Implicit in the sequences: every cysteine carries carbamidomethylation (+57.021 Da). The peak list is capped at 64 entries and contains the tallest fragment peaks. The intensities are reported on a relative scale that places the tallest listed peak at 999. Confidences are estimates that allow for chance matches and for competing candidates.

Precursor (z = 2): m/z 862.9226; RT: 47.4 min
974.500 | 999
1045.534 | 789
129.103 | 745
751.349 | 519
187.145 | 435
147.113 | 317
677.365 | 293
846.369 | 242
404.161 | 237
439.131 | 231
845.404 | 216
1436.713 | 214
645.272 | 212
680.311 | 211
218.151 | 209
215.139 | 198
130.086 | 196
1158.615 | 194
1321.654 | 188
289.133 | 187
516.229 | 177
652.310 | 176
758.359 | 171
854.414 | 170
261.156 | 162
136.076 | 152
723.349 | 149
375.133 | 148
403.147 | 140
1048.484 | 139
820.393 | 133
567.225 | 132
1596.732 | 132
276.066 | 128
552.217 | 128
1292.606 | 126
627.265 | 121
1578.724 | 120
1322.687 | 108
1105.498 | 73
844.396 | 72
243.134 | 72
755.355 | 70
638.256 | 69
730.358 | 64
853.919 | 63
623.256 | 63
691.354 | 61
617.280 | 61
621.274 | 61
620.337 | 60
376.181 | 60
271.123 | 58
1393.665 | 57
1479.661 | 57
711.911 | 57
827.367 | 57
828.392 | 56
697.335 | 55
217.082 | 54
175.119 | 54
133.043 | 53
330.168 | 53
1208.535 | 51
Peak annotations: y9 = 974.500, y10 = 1045.534, y1-H2O = 129.103, b6 = 751.349, y1 = 147.113, y6 = 677.365, b3 = 404.161, internal CDY = 439.131, y13 = 1436.713, b5 = 680.311, y1-NH3 = 130.086, y11 = 1158.615, b2 = 289.133, b9-NH3++ = 516.229, a5 = 652.310, parent-NH3++ = 854.414, imm(Y) = 136.076, a6 = 723.349, b9 = 1048.484, b4 = 567.225, y14 = 1596.732, internal CD = 276.066, internal CDYI = 552.217, b14 = 1578.724, b10 = 1105.498, parent-H2O++ = 853.919, y5 = 620.337, b2-H2O = 271.123, b13 = 1479.661, imm(C(cam)) = 133.043
Sequence: KCDYIAPAEGPYNVK
Confidence: 0.99
Formula: C77H117N19O24S
Share of listed intensity explained: 64%
Bond coverage: 10 of 14
From protein: Calponin-homology (CH) domain-containing protein (NEMVEDRAFT_v1g239614, A7RNL3)
Species: Nematostella vectensis
Neutral mass: 1723.831 Da

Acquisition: The specimen is from Nematostella vectensis. The sample: material: whole polyps (3 females pooled); strain: North Carolina population; treatment: control (20 °C, normal conditions). Proteolysis: trypsin. MS/MS on Q Exactive, fragmentation by HCD.